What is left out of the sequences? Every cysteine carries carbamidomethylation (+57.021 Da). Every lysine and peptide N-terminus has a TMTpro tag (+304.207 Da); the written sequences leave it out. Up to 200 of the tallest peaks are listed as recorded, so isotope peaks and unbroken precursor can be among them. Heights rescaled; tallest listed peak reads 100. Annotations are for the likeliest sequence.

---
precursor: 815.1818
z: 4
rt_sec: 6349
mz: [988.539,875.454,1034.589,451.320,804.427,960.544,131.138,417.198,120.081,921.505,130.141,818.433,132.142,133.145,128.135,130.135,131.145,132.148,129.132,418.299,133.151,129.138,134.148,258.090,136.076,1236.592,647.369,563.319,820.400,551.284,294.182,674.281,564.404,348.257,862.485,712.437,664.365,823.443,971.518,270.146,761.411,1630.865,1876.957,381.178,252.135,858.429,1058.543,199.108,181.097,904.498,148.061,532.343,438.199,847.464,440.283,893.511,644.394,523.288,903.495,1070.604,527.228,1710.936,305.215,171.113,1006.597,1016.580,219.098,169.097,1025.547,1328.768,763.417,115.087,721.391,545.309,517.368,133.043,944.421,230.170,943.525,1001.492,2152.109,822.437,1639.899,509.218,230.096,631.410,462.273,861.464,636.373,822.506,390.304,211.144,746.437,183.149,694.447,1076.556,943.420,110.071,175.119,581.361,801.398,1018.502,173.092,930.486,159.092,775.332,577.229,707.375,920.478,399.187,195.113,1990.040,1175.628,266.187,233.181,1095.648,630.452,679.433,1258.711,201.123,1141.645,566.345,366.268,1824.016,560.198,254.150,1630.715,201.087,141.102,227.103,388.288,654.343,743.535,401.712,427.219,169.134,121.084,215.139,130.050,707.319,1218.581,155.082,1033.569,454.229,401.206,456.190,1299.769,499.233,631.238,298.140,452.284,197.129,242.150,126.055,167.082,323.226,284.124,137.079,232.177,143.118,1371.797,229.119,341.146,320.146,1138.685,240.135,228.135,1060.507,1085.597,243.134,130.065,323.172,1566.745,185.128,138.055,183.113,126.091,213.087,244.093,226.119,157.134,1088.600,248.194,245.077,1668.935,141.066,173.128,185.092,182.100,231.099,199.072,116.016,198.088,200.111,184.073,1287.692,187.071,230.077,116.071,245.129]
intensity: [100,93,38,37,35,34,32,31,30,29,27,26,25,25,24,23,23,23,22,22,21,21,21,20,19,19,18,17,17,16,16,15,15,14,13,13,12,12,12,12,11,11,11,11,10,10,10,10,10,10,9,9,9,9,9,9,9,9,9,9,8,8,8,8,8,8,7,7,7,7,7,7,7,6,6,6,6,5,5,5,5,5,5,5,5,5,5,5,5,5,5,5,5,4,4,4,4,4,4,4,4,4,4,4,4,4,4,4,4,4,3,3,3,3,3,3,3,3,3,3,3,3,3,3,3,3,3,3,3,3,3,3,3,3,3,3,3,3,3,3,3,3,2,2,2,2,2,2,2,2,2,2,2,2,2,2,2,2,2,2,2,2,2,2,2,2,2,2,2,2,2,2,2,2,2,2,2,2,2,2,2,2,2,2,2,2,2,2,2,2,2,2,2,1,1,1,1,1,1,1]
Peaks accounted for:
148.06 → y1
219.10 → y2
320.15 → y3
417.20 → y4
577.23 → y5
674.28 → y6
775.33 → y7
943.42 → y9
1236.59 → y12
418.30 → b1
532.34 → b2
647.37 → b3
761.41 → b4
818.43 → b5
875.45 → b6
988.54 → b7
1085.60 → b8
130.05 → y1-H2O
201.09 → y2-H2O
399.19 → y4-H2O
1218.58 → y12-H2O
858.43 → b6-NH3
971.52 → b7-NH3
390.30 → a1
847.46 → a6
960.54 → a7
228.14 → int. GGL
244.09 → int. GEG
252.14 → int. PPG
270.15 → int. PAT
284.12 → int. PGE
294.18 → int. PPV
341.15 → int. PGEG
381.18 → int. PPGE
438.20 → int. PPGEG
454.23 → int. PGEGL
456.19 → int. TPCP
462.27 → int. PPVPA
527.23 → int. PATPC
551.28 → int. PPGEGL
563.32 → int. PPVPAT
133.04 → imm. C(cam)
305.22 → intact tag
128.14 → tag reporter
129.13 → tag reporter
129.14 → tag reporter
130.14 → tag reporter
130.14 → tag reporter
131.14 → tag reporter
131.15 → tag reporter
132.14 → tag reporter
132.15 → tag reporter
133.15 → tag reporter
133.15 → tag reporter
134.15 → tag reporter
Best candidate: LNDNGGLPPGEGLLGTVLPPVPATPCPTAE
Estimated confidence: 99%
Precursor mass error: +0.2 ppm
Intensity explained: 52%
Cleavages seen: 17 of 29
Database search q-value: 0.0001
Source protein: Neuronal-specific septin-3 (Septin3, Q9WU34)
Protein positions: 329-358
Organism: Rattus norvegicus
Measured neutral mass: 3256.698 Da

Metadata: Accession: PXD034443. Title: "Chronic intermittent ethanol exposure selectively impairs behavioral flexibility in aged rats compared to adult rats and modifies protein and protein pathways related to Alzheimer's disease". The biological source of the sample is Rattus norvegicus. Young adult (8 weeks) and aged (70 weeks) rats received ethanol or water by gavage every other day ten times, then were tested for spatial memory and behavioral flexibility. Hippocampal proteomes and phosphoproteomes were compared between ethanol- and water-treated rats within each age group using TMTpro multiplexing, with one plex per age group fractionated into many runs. The sample: material: hippocampus; time: aged (70 weeks old at start); tmt mix: ethanol gavage and water gavage rats; fraction: 3. The sample was digested using trypsin. The instrument was Q Exactive HF.